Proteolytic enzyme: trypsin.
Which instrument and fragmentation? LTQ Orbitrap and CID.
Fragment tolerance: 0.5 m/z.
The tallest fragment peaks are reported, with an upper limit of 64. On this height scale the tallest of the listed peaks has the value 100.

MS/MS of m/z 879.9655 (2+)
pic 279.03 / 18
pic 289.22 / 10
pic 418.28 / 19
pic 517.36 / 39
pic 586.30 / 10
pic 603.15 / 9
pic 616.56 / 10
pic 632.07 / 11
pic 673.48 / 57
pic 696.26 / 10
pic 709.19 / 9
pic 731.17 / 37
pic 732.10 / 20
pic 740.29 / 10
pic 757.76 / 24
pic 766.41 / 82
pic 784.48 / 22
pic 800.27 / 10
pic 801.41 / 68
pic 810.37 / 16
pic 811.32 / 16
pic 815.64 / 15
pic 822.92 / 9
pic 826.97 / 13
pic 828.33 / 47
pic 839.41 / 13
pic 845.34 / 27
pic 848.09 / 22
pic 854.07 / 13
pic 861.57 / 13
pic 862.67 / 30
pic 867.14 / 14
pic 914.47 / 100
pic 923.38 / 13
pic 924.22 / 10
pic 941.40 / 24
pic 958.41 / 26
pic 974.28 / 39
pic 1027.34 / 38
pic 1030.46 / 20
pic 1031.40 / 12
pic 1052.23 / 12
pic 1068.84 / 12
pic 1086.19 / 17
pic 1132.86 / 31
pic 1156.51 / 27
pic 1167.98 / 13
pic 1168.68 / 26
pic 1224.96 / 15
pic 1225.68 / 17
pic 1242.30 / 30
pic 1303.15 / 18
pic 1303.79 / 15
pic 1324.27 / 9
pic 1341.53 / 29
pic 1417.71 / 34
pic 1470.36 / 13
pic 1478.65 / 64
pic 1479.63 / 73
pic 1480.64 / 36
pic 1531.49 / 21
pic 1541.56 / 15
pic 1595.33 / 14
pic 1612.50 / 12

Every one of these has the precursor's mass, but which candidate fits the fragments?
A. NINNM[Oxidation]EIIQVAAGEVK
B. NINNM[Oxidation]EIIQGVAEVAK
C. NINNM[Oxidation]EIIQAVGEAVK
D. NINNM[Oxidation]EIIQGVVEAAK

Candidate D. Matched b and y ion counts: 17 for A, 21 for B, 17 for C and 25 for D.

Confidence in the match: 90%
Interpreted peaks:
289.22  y3
418.28  y4
517.36  y5
586.30  b5-NH3
603.15  b5
616.56  y6
673.48  y7
766.41  y14^2
801.41  y8
822.92  y15^2
828.33  b7-NH3
845.34  b7
914.47  y9
941.40  b8-NH3
958.41  b8
1027.34  y10
1156.51  y11
1225.68  b11-NH3
1303.79  y12
1341.53  b12
1417.71  y13
1531.49  y14
1541.56  b14